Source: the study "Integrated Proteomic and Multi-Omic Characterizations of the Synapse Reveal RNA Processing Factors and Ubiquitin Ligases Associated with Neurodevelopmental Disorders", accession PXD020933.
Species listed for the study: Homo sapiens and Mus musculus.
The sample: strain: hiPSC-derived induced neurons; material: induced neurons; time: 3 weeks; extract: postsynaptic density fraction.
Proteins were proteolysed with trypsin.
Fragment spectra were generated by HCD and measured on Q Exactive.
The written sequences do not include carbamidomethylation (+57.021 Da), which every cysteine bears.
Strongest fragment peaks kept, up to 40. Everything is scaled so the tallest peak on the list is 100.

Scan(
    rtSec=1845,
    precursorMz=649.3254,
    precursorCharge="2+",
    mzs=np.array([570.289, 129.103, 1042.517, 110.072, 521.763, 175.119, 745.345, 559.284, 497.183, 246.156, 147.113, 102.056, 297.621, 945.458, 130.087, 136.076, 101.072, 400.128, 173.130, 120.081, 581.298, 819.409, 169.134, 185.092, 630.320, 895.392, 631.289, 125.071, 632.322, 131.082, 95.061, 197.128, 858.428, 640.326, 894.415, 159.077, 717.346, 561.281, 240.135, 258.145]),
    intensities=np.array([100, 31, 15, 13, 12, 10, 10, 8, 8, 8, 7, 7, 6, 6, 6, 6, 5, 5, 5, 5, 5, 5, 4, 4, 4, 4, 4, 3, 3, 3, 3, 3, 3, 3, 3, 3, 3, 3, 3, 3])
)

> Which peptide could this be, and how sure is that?
SAPPSLGEPSEAR
Confidence in the match: 99%

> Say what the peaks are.
immonium E 102.056; a2 131.082; b2 159.077; y1 175.119; int PS 185.092; int SLG-H2O 240.135; y2 246.156; int SLG 258.145; y10^2 521.763; y5 559.284; y11-H2O^2 561.281; y11^2 570.289; int PPSLGE 581.298; y7 745.345; y8 858.428; y9 945.458; y10 1042.517

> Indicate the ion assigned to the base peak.
m/z 570.289 = y11^2; the last 11 residues (PPSLGEPSEAR), charge 2+.

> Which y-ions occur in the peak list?
y1, y2, y5, y7, y8, y9, y10 and y11.